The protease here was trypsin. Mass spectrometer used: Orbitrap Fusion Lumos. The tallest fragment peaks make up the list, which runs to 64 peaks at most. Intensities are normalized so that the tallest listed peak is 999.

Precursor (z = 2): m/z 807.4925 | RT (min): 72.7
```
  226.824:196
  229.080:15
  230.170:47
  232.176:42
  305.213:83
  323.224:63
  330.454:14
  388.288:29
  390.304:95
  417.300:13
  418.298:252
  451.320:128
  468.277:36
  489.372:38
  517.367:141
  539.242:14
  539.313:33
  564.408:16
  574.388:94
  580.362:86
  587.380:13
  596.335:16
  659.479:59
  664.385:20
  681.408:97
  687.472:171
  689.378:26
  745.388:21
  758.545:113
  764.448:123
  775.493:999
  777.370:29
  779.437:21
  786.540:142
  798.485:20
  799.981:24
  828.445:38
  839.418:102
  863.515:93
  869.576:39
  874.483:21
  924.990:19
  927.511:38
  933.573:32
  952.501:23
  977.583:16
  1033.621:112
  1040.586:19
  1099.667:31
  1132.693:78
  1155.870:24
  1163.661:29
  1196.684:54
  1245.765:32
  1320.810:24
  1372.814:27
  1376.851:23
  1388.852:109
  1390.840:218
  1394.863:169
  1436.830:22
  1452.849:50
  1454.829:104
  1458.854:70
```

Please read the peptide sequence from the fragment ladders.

Since the precursor at m/z 807.4925 has charge 2+, its neutral mass is 1612.970 Da.

Beginning at water plus a proton (19.018), read the y ions from the C-terminus:
y1 451.320: +432.302 = K(+304.21)
y2 580.362: +129.042 = E
y3 681.408: +101.046 = T
y4 828.445: +147.037 = M(+15.99)
y5 927.511: +99.066 = V
y6 1040.586: +113.075 = L/I
y? 1196.684: +156.098 = possibly R, or G + V (order not shown)
Subtract the last y ion from the whole peptide (MH+): 417.29 = L/I with the terminal +304.21

Reading from the N-terminal end, the b series starts at a proton (1.007):
b1 418.298: +417.291 = L/I with the terminal +304.21
b2 517.367: +99.069 = V
b3 574.388: +57.021 = G
b4 687.472: +113.084 = L/I
b5 786.540: +99.068 = V
b6 933.573: +147.033 = M(+15.99)
b8 1163.661: +230.088 = possibly E + T (order not shown)
Step from the last b ion to MH+ less water: 432.31 = K(+304.21)

The assignment is [+304.2071]-LVGLVM[+15.9949]TEK[+304.2071], and calculation gives its mass as 1612.972 Da. These steps cannot tell L from I.

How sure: secure
Annotation:
775.49: precursor-CH4SO++
418.30: b1
687.47: b4
786.54: b5
517.37: b2
451.32: y1
764.45: y4-CH4SO
758.55: a5
1033.62: y7-CH4SO
681.41: y3
390.30: a1
574.39: b3
863.52: y5-CH4SO
580.36: y2
305.21: whole tag
1132.69: y8-CH4SO
659.48: a4
1196.68: y8
869.58: b6-CH4SO
927.51: y5
828.45: y4
489.37: a2
933.57: b6
1099.67: b8-CH4SO
1163.66: b8
664.39: y3-NH3
798.49: precursor-H2O++
1040.59: y6